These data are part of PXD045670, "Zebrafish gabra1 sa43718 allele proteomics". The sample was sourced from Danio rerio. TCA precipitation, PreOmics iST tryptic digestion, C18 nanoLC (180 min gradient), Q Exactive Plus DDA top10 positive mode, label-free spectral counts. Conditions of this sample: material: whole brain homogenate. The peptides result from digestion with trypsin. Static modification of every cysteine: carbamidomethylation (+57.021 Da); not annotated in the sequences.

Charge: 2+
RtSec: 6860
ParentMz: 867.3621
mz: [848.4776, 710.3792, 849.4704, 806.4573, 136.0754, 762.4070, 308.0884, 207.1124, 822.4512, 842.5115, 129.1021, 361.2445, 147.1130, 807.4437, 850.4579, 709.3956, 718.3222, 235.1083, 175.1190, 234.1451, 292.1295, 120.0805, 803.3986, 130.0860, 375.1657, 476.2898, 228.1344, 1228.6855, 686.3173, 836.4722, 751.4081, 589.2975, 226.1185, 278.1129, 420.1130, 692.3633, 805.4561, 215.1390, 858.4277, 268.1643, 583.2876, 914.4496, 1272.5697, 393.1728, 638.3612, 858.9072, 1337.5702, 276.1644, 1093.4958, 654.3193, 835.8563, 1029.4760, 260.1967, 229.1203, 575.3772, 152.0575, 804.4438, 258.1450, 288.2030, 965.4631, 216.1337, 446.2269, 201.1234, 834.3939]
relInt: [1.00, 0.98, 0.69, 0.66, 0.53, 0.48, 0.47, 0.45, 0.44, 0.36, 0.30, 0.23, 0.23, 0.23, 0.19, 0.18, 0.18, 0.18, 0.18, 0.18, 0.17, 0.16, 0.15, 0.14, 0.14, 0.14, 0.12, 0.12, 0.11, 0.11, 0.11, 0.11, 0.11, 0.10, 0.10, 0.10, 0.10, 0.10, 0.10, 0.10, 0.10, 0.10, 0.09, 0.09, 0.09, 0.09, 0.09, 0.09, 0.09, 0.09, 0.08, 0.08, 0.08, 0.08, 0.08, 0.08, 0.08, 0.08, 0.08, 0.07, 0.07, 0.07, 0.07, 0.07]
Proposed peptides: {"SFYNEDM[+15.9949]IAHM[+15.9949]ESK": "fairly confident"}
PTMs: oxidation on M7 and oxidation on M11 | Formula: C73H108N18O27S2 | Calculated mass: 1732.7073 Da | Error: +1.4 ppm | Share of listed intensity explained: 21% | Cleavages seen: 4 of 13 | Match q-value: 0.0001 | Protein: A kinase (PRKA) anchor protein 8-like (akap8l, A0A0H2UKW6) | Position in protein: 379-392
Labelled peaks:
- immonium F, 120.0805
- y1-H2O, 129.1021
- y1-NH3, 130.0860
- immonium Y, 136.0754
- y1, 147.1130
- a2, 207.1124
- y2-H2O, 216.1337
- y2, 234.1451
- b2, 235.1083
- y4-CH4SO, 446.2269
- y5-CH4SO, 583.2876
- y6-CH4SO, 654.3193
- y6, 718.3222